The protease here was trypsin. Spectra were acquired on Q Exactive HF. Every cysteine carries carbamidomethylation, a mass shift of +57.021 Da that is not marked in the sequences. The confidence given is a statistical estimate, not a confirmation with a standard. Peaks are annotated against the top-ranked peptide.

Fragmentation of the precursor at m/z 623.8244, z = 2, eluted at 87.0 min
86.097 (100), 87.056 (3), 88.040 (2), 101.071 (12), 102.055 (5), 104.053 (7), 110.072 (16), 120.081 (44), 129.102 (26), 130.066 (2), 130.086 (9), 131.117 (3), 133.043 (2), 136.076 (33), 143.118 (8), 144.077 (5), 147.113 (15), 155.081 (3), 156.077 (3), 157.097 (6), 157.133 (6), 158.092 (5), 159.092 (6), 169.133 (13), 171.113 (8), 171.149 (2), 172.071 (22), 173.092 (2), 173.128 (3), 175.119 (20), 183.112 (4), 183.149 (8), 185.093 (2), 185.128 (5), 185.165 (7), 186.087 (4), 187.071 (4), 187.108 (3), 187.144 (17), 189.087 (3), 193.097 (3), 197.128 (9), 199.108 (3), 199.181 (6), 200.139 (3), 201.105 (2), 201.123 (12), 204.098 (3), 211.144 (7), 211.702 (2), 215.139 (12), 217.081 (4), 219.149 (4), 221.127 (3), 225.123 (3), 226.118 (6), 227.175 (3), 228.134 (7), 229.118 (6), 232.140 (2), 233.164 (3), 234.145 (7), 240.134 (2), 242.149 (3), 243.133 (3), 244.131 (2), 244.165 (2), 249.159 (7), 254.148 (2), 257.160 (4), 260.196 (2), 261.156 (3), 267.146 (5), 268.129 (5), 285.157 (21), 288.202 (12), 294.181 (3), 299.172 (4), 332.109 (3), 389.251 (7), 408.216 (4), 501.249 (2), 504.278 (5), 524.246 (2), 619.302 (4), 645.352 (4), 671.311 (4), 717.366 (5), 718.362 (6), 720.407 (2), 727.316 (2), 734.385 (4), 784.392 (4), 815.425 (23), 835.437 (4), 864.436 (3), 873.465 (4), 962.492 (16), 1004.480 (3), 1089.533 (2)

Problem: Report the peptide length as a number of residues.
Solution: Its length is 11 residues.

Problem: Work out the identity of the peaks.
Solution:
  86.097 immonium L/I
  87.056 a1
  88.040 immonium D
  120.081 immonium F
  144.077 a2
  158.092 y1-NH3
  172.071 b2
  175.119 y1
  257.160 a3
  267.146 b3-H2O
  268.129 b3-NH3
  285.157 b3
  389.251 y3
  408.216 y7++
  504.278 y4
  619.302 y5
  815.425 y7
  962.492 y8

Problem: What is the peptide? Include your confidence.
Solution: NGIFPVDDLTR [98%]

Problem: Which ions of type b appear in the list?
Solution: b2 and b3.